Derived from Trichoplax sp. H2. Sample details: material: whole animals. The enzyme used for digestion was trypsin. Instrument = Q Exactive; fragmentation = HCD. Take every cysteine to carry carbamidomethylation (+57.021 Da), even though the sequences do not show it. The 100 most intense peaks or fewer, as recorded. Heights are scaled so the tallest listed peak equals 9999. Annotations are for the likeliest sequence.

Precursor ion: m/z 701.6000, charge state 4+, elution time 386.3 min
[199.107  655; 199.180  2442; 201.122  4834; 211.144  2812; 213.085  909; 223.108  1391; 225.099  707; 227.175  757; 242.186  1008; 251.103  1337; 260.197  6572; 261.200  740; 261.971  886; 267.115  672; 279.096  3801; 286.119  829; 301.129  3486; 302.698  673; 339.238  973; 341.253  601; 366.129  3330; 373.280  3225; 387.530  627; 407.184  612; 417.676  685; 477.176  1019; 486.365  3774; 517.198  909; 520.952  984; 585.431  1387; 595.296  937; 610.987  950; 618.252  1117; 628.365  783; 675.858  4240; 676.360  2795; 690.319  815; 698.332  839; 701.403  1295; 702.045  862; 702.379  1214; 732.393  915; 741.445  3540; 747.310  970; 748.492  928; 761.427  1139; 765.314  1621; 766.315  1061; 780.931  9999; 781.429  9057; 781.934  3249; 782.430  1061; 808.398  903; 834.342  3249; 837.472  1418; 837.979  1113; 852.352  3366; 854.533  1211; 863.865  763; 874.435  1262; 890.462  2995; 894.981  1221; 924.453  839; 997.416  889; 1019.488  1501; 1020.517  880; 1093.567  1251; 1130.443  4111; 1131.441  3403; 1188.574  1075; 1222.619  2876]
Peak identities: internal-LI-CO = 199.180, internal-IP = 211.144, internal-SY-CO = 223.108, internal-HS = 225.099, internal-LI = 227.175, y2-H2O = 242.186, internal-SY = 251.103, y2 = 260.197, y2 M+1 = 261.200, internal-YD = 279.096, b2 = 301.129, internal-PIK = 339.238, internal-SYD = 366.129, y3 = 373.280, b7-H2O²⁺ = 417.676, y4 = 486.365, b4 = 517.198, y13³⁺ = 520.952, y5 = 585.431, b5 = 618.252, y11²⁺ = 675.858, y11²⁺ M+1 = 676.360, internal-PIKEDD = 698.332, y12²⁺ = 732.393, b6-H2O = 747.310, y6 = 748.492, b6 = 765.314, b6 M+1 = 766.315, y13²⁺ = 780.931, y13²⁺ M+1 = 781.429, y13²⁺ M+2 = 781.934, y13²⁺ M+3 = 782.430, b7-H2O = 834.342, y14²⁺ = 837.472, y14²⁺ M+1 = 837.979, b7 = 852.352, y15²⁺ = 894.981, b8-H2O = 997.416, y9 = 1093.567, b9 = 1130.443, b9 M+1 = 1131.441, y10 = 1222.619
Assignment: YHSETFSYDIPIKEDDDYVLILK
Probability: 0.99
Modified residues: none | Formula: C130H191N27O42 | Mass error: +2.5 ppm | Bonds covered: 17 of 22 | Source protein: Malectin domain-containing protein (TRIADDRAFT_4592, B3SAN5) | Location: 55-77 | Neutral mass: 2802.371 Da